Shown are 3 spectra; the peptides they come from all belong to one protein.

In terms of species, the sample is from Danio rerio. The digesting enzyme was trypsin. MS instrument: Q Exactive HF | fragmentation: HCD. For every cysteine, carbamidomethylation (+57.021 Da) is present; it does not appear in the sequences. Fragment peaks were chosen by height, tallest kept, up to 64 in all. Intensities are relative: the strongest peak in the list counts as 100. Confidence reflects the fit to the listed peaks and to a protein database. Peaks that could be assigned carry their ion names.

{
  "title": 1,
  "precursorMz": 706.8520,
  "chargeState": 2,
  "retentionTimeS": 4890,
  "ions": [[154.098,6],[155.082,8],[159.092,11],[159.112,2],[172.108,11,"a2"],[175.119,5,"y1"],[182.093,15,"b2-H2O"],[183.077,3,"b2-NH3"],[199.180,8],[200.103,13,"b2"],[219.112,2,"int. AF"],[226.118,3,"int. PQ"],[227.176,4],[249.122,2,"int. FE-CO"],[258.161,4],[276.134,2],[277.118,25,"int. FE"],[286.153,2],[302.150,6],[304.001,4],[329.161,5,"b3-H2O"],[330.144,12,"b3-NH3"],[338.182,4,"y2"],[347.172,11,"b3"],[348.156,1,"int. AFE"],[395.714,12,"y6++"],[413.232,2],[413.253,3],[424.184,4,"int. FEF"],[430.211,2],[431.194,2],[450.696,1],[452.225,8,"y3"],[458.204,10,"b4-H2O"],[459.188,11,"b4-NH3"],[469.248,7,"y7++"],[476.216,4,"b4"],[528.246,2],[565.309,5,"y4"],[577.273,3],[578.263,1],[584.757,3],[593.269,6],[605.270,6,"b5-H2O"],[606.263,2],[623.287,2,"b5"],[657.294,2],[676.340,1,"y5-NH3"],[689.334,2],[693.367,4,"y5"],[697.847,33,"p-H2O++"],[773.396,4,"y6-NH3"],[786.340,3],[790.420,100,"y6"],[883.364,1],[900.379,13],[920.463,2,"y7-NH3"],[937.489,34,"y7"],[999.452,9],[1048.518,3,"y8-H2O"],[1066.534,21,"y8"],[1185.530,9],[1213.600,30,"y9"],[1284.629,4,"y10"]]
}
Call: QAFEFPQINYR
Assignment confidence: 99%
Other contenders: none found

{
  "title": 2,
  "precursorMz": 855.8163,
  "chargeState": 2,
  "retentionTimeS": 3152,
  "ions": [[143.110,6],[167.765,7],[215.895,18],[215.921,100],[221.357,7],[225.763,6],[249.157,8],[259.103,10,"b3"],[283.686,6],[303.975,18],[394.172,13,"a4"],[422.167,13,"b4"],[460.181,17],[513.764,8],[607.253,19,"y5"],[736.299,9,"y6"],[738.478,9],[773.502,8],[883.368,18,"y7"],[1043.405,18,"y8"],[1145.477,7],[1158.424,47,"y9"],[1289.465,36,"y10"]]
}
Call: GSNYMDCFESDEEK
Assignment confidence: 99%
Other contenders: none found

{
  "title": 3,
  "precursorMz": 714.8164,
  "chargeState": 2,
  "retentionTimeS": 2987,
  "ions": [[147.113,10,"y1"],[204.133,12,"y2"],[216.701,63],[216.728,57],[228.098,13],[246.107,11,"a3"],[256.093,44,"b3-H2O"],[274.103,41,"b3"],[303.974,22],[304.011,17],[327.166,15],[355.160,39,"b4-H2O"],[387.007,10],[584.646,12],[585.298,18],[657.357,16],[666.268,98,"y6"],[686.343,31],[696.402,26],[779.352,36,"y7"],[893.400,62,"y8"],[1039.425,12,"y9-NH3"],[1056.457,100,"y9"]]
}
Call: DGTVYNIGNCMGK
Assignment confidence: 99%
Other contenders: none found

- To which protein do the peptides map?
  Retinoid isomerohydrolase (rpe65a, Q6PBW5).

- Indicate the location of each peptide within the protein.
  DGTVYNIGNCMGK (186-198), GSNYMDCFESDEEK (272-285), QAFEFPQINYR (414-424).

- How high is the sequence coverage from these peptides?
  38 of the 531 residues, or 7%.